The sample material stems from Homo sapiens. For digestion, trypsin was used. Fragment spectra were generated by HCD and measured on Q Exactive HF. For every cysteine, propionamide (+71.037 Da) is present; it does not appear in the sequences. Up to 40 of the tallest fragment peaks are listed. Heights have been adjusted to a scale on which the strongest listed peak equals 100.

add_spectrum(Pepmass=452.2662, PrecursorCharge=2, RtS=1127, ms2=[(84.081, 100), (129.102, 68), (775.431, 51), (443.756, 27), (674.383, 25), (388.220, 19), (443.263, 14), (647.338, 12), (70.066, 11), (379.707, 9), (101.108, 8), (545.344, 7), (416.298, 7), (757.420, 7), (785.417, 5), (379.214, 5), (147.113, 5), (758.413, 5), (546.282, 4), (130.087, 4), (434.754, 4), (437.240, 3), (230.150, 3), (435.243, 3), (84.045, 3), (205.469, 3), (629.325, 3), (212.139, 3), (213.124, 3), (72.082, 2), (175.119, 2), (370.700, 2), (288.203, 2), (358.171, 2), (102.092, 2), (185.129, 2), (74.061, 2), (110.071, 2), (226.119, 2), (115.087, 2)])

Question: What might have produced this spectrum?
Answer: KTEELRK
Confidence: 0.99

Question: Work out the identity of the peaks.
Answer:
74.061	imm T
84.045	imm E-H2O
84.081	imm K-NH3
101.108	a(1)
129.102	y(1)-H2O
130.087	y(1)-NH3
147.113	y(1)
212.139	b(2)-H2O
213.124	b(2)-NH3
230.150	b(2)
370.700	b(6)-NH3++
379.214	b(6)++
379.707	y(6)-NH3++
388.220	y(6)++
416.298	y(3)
443.263	precursor-H2O++
443.756	precursor-NH3++
545.344	y(4)
674.383	y(5)
757.420	b(6)
775.431	y(6)

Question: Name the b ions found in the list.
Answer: b2 and b6.

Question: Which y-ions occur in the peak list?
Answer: y1, y3, y4, y5 and y6.

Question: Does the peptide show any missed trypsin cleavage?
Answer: Missed sites: 2, after K1 and R6.

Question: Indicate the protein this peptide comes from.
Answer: A-kinase anchor protein 8-like (AKAP8L, Q9ULX6), residues 442 to 448.